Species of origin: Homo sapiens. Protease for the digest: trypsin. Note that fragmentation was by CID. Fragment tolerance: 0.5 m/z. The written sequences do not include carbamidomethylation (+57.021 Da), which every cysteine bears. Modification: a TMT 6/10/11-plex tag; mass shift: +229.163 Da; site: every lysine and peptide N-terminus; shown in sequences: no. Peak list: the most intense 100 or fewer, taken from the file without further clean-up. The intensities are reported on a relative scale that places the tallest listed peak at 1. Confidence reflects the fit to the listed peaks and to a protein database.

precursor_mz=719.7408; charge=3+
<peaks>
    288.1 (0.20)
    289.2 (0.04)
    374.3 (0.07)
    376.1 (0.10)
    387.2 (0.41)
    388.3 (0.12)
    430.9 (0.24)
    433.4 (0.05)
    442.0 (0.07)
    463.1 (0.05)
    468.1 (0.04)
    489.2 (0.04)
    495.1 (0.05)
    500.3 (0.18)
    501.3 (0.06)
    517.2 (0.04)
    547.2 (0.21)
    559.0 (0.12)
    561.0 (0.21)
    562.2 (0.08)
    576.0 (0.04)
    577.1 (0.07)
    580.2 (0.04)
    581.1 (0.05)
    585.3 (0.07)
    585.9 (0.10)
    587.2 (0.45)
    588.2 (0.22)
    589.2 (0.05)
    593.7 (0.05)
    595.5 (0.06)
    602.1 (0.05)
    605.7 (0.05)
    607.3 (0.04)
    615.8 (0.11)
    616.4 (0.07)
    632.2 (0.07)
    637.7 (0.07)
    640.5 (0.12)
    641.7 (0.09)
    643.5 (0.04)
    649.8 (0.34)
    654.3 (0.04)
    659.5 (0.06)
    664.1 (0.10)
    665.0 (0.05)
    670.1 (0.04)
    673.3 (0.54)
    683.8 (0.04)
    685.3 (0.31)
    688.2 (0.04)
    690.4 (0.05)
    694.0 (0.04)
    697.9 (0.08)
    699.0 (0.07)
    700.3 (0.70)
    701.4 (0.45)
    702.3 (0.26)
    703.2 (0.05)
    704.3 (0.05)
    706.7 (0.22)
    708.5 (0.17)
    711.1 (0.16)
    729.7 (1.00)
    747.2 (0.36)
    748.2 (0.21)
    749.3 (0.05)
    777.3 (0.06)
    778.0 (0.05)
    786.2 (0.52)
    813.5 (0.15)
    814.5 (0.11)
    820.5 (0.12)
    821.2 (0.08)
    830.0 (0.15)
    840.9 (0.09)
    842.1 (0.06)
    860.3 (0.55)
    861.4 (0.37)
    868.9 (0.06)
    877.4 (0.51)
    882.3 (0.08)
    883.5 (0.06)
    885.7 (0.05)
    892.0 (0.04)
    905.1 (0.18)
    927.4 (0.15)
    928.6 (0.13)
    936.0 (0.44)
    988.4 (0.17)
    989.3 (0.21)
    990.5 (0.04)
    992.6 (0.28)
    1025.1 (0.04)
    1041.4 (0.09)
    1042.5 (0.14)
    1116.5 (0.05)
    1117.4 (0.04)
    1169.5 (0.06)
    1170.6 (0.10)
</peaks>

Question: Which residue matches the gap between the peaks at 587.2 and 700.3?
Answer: Between the peaks lies a gap of 113.1, matching leucine or isoleucine (L/I), for which the residue mass is 113.1.

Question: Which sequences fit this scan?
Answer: MAEWIQQNNILSIVLR
Reliability: 99%

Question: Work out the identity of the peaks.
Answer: 288.1 y2, 387.2 y3, 388.3 y3 iso1, 500.3 y4, 501.3 y4 iso1, 585.3 y10^2, 587.2 y5, 588.2 y5 iso1, 615.8 b8^2, 640.5 y11-H2O^2, 649.8 y11^2, 673.3 b9^2, 700.3 y6, 729.7 b10^2, 747.2 b4, 748.2 b4 iso1, 786.2 b11^2, 813.5 y7, 820.5 b12-H2O^2, 860.3 b5, 861.4 b5 iso1, 927.4 y8, 936.0 b14^2, 988.4 b6, 1041.4 y9, 1116.5 b7, 1117.4 b7 iso1, 1169.5 y10